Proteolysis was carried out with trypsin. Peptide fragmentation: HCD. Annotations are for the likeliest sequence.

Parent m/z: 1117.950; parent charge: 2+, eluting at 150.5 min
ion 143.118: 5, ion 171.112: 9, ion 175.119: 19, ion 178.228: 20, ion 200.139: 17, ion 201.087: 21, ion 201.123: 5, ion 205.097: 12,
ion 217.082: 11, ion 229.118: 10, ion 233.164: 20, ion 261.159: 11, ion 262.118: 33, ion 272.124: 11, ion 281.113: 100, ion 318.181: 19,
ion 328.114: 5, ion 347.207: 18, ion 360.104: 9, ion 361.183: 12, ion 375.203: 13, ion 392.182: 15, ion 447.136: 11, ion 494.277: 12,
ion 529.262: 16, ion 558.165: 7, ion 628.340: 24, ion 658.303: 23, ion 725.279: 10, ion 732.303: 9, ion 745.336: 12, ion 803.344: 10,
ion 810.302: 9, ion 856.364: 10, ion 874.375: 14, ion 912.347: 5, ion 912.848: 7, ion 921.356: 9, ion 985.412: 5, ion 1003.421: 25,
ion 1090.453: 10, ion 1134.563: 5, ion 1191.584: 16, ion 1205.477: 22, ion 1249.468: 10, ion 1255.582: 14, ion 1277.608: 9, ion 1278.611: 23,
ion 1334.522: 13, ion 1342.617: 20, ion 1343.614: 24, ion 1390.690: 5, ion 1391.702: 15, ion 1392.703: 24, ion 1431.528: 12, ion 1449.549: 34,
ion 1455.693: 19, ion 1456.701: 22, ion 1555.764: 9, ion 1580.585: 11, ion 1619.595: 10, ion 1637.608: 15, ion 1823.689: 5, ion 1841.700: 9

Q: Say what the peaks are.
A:
281.113 → y(2)
201.087 → b(2)
272.124 → b(3)
529.262 → b(5)
658.303 → b(6)
745.336 → b(7)
874.375 → b(8)
1003.421 → b(9)
1090.453 → b(10)
1205.477 → b(11)
1334.522 → b(12)
1449.549 → b(13)
725.279 → b(13)^2+
1580.585 → b(14)
1637.608 → b(15)
1841.700 → b(17)
921.356 → b(17)^2+
856.364 → b(8)-H2O
985.412 → b(9)-H2O
1431.528 → b(13)-H2O
1619.595 → b(15)-H2O
810.302 → b(15)-H2O^2+
1823.689 → b(17)-H2O
912.347 → b(17)-H2O^2+
912.848 → b(17)-NH3^2+
143.118 → internal-GL-CO
171.112 → internal-GL
200.139 → internal-AK
205.097 → internal-GF
217.082 → internal-ES
233.164 → internal-LF-CO
261.159 → internal-LF
262.118 → internal-GFG
318.181 → internal-FGL
360.104 → internal-DED
375.203 → internal-GFGL
447.136 → internal-SDED

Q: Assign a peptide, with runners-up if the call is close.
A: AEAKEESEESDEDMGFGLFD - confident

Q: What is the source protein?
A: Large ribosomal subunit protein uL10 (Rplp0, P14869), residues 298 to 317.

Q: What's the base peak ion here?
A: The ion observed at m/z 281.113 is y(2). It represents the last 2 residues (FD), charge 1+.

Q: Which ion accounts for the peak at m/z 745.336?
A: m/z 745.336 is assigned as b(7), that is, the first 7 residues (AEAKEES), charge 1+.

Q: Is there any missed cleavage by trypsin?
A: Number missed: 1, directly after K4.